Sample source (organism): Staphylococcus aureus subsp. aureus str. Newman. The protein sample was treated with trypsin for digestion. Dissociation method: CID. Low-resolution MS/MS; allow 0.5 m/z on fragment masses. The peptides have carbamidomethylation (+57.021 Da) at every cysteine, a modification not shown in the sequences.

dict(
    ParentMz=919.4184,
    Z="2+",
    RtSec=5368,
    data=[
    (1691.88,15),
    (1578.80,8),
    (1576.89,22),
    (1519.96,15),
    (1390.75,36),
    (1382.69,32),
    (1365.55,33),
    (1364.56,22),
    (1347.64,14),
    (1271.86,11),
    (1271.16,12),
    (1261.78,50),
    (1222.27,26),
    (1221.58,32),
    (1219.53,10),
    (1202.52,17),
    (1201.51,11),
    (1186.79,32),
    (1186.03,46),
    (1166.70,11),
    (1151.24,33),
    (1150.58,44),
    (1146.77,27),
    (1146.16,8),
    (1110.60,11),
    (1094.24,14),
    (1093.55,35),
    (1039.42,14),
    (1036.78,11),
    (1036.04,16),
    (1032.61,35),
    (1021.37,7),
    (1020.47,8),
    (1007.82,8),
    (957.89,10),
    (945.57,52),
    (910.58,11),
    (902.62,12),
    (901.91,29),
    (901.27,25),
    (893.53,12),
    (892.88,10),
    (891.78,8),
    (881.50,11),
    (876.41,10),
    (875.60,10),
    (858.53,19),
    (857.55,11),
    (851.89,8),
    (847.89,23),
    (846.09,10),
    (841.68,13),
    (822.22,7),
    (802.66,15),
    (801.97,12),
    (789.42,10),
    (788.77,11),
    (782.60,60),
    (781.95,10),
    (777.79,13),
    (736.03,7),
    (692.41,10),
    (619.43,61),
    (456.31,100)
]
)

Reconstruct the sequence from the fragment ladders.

The precursor at m/z 919.4184, charge 2+, has a neutral mass of 1836.822 Da.

For the y series, read from the C-terminus and start from water plus a proton (19.018):
y? 456.31: +437.29 = a gap, left open
y? 619.43: +163.12 = Y
y? 782.60: +163.17 = Y
y? 945.57: +162.97 = Y
y? 1032.61: +87.04 = S
y? 1146.77: +114.16 = N
y? 1261.78: +115.01 = D
y? 1390.75: +128.97 = E
y? 1519.96: +129.21 = E
y? 1576.89: +56.93 = G
From: last y ion; to: whole peptide (MH+); difference: 260.94 = a gap that fits C(+57.02) + T, or F + N, or M(+15.99) + N (order open)

b ladder as read from the N-terminus, with a proton (1.007) as the base:
b? 692.41: +691.40 = a gap, left open
b? 893.53: +201.12 = a gap that fits N + S (order open)
b? 1219.53: +326.00 = a gap consistent with Y + Y
b? 1382.69: +163.16 = Y
b? 1578.80: +196.11 = a gap that fits P + V (order open)
b? 1691.88: +113.08 = L/I
From the final b ion to the whole peptide (MH+ minus water): 127.94 = K/Q

Result: <gap 260.94>GEEDNSYYY<gap 196.11>L(K/Q), incomplete where a mass is shown. Each L may be isoleucine.

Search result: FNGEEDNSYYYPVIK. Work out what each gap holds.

Gap 260.94 -> FN (261.111)
Gap 196.11 -> PV (196.121)
Its calculated mass is 1836.821 Da, and the precursor gives 1836.822.

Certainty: confident, 99%
Peak assignments:
456.31	y4
619.43	y5
692.41	b6
782.60	y6
846.09	y14++
876.41	b8-NH3
893.53	b8
910.58	precursor-H2O++
945.57	y7
1032.61	y8
1039.42	b9-NH3
1146.77	y9
1201.51	b10-H2O
1202.52	b10-NH3
1219.53	b10
1261.78	y10
1364.56	b11-H2O
1382.69	b11
1390.75	y11
1519.96	y12
1576.89	y13
1578.80	b13
1691.88	b14